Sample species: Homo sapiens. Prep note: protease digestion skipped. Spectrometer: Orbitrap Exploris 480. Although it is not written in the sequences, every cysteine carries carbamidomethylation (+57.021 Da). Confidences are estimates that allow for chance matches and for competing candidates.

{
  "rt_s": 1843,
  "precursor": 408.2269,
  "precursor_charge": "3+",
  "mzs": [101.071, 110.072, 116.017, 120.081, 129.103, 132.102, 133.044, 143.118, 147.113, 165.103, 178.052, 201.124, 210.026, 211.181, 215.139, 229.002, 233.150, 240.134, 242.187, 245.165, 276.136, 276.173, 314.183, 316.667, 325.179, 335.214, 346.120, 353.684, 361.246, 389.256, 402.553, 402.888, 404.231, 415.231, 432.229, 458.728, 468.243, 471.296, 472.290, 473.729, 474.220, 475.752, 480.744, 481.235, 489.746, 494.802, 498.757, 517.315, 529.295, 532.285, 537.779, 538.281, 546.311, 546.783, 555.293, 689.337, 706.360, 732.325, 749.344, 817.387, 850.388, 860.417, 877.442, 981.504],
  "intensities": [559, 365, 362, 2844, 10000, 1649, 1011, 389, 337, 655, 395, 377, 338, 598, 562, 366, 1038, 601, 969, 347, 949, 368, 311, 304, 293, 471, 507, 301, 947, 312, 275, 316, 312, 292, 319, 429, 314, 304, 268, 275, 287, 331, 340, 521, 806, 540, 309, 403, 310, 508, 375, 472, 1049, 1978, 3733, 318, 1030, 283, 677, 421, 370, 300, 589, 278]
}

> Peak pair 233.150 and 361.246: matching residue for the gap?
The interval measures 128.096 and matches lysine (K), residue mass 128.095.

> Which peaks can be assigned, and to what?
132.102 → y1
233.150 → y2
361.246 → y3
706.360 → y6
353.684 → y6^2+
555.293 → y9^2+
242.187 → b2
389.256 → b3
517.315 → b4
215.139 → y2-18
471.296 → y4-18
529.295 → y5-17
689.337 → y6-17
817.387 → y7-17
546.783 → y9-17^2+
537.779 → b9-17^2+
402.553 → parent-17^3+
314.183 → int. GQK
346.120 → int. QCG
404.231 → int. KFQ
415.231 → int. GQKT
101.071 → imm(Q)
120.081 → imm(F)
133.044 → imm(C(cam))
402.888 → parent-17^3+ 13C
538.281 → b9-17^2+ 13C

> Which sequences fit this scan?
LKFQCGQKTL
Probability: 99%